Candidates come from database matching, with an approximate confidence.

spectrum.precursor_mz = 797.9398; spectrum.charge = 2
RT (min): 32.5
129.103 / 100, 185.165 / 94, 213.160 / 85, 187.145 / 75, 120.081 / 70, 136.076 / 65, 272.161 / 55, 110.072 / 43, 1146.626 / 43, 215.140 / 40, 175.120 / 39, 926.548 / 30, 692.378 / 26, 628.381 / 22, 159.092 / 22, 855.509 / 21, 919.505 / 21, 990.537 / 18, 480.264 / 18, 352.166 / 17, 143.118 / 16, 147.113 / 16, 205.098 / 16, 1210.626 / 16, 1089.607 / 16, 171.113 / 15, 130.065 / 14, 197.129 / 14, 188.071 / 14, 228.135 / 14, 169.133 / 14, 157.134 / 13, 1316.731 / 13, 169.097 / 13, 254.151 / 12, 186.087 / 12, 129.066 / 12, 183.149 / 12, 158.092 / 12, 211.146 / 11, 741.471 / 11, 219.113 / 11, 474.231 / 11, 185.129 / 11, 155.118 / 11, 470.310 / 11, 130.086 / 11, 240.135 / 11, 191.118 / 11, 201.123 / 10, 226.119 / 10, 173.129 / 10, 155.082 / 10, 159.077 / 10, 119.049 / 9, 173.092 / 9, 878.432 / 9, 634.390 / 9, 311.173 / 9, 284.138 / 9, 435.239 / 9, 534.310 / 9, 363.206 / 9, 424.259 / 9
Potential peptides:
- TLGLGYANLGTVLM[+15.9949]R | confident
Molecular formula: C70H119N19O21S; Theoretical neutral mass: 1593.8549 Da; Precursor mass error: +6.4 ppm; Intensity explained: 42%; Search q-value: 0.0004; Observed mass: 1593.865 Da; Residues whose order the peaks leave open: T1-L2, G5-Y6, N8-L9, G10-T11, L13-M14
Identified fragments:
129.103 / 100 none, 185.165 / 94 none, 213.160 / 85 none, 187.145 / 75 a2, 120.081 / 70 none, 136.076 / 65 imm. Y, 272.161 / 55 b3, 110.072 / 43 none, 1146.626 / 43 y11-CH4SO, 215.140 / 40 b2, 175.120 / 39 y1, 926.548 / 30 y9-CH4SO, 692.378 / 26 y6, 628.381 / 22 y6-CH4SO, 159.092 / 22 none, 855.509 / 21 y8-CH4SO, 919.505 / 21 y8, 990.537 / 18 y9, 480.264 / 18 none, 352.166 / 17 none, 143.118 / 16 none, 147.113 / 16 none, 205.098 / 16 none, 1210.626 / 16 y11, 1089.607 / 16 y10-CH4SO, 171.113 / 15 none, 130.065 / 14 none, 197.129 / 14 b2-H2O, 188.071 / 14 none, 228.135 / 14 int. GLG, 169.133 / 14 none, 157.134 / 13 none, 1316.731 / 13 y13-CH4SO, 169.097 / 13 none, 254.151 / 12 b3-H2O, 186.087 / 12 none, 129.066 / 12 none, 183.149 / 12 none, 158.092 / 12 y1-NH3, 211.146 / 11 none, 741.471 / 11 none, 219.113 / 11 none, 474.231 / 11 none, 185.129 / 11 none, 155.118 / 11 none, 470.310 / 11 y4-CH4SO, 130.086 / 11 none, 240.135 / 11 none, 191.118 / 11 none, 201.123 / 10 none, 226.119 / 10 none, 173.129 / 10 none, 155.082 / 10 none, 159.077 / 10 none, 119.049 / 9 none, 173.092 / 9 none, 878.432 / 9 none, 634.390 / 9 none, 311.173 / 9 none, 284.138 / 9 none, 435.239 / 9 y3, 534.310 / 9 y4, 363.206 / 9 none, 424.259 / 9 b5-H2O

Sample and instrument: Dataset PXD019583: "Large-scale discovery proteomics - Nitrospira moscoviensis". The sample under study is from Nitrospira moscoviensis. The sample: strain: M-1; genome: NZ_CP011801.1; material: cells; medium: NOB mineral salts medium with nitrite; setting: membrane bioreactor, steady state; extract: membrane protein fraction (DDM solubilised). Protein cleavage by trypsin. Recorded on Q Exactive.